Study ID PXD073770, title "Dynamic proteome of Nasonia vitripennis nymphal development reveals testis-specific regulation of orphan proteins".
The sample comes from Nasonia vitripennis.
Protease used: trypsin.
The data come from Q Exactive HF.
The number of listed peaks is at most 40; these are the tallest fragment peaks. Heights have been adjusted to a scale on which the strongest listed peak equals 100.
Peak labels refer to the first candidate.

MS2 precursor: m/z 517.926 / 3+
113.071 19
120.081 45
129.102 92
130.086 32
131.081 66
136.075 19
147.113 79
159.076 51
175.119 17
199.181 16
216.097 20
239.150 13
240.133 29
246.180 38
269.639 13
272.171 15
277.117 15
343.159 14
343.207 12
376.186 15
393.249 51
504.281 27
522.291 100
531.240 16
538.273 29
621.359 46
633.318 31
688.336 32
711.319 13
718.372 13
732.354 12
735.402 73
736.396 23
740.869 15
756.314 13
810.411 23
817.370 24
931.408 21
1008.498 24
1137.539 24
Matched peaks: 120.081 = immonium F; 129.102 = y1-H2O; 130.086 = y1-NH3; 131.081 = a2; 147.113 = y1; 159.076 = b2; 216.097 = SQ internal; 246.180 = y2; 277.117 = EF internal; 343.159 = ENV internal; 376.186 = VEF internal; 393.249 = y3; 504.281 = y4-H2O; 522.291 = y4; 621.359 = y5; 633.318 = y11++; 718.372 = y6-NH3; 732.354 = y13-NH3++; 735.402 = y6; 740.869 = y13++; 817.370 = b8; 931.408 = b9; 1008.498 = y9; 1137.539 = y10
Ranked matches: {"ASQKESGENVEFVK": "99%"}
Modifications: none
Calculated monoisotopic mass: 1550.7577 Da
Backbone bonds with an ion: 11 of 13
Neutral mass: 1550.756 Da